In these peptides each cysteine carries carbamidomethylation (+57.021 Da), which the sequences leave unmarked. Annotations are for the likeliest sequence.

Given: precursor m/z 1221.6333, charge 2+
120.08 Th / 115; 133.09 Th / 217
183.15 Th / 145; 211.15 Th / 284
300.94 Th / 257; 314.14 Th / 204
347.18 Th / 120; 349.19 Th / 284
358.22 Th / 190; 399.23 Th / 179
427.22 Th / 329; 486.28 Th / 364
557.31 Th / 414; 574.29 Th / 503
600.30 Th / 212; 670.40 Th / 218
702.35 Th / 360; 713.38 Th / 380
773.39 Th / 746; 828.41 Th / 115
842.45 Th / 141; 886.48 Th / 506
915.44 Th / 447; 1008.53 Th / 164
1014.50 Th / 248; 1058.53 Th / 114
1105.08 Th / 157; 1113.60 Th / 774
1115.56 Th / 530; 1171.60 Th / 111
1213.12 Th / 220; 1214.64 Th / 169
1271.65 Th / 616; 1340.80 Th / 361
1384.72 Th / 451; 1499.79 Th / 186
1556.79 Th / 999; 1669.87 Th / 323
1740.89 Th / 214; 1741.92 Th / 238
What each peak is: immonium F at 120.08, internal-PL-28 at 183.15, internal-PL at 211.15, b3 at 314.14, internal-FQA at 347.18, y3 at 349.19, internal-PLF at 358.22, a4 at 399.23, b4 at 427.22, internal-PLFQ at 486.28, internal-PLFQA at 557.31, b5 at 574.29, y5 at 600.30, internal-PLFQAI at 670.40, b6 at 702.35, y6 at 713.38, b7 at 773.39, y7 at 828.41, b8 at 886.48, y8 at 915.44, y19^2+ at 1008.53, y9 at 1014.50, b10 at 1058.53, y21-17^2+ at 1105.08, y21^2+ at 1113.60, y10 at 1115.56, b11 at 1171.60, parent-17^2+ at 1213.12, y11 at 1214.64, y12 at 1271.65, y13 at 1384.72, y15 at 1556.79, y16 at 1669.87, y17 at 1740.89
Likeliest peptide: TDPLFQAIGDLGVTVSDLNHSSR
Estimated confidence: confident
Competing matches: none
PTMs: none
Theoretical neutral mass: 2441.2187 Da
Explained intensity: 89%
Species: Carnobacterium maltaromaticum
Measured neutral mass: 2441.252 Da

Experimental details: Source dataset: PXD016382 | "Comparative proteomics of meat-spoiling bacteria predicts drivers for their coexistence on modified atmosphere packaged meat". Sample conditions: material: bacterial cells; medium: meat simulation medium; time: exponential growth phase. Cleavage enzyme: trypsin. Tandem mass spectra were obtained on Q Exactive HF-X by means of HCD fragmentation.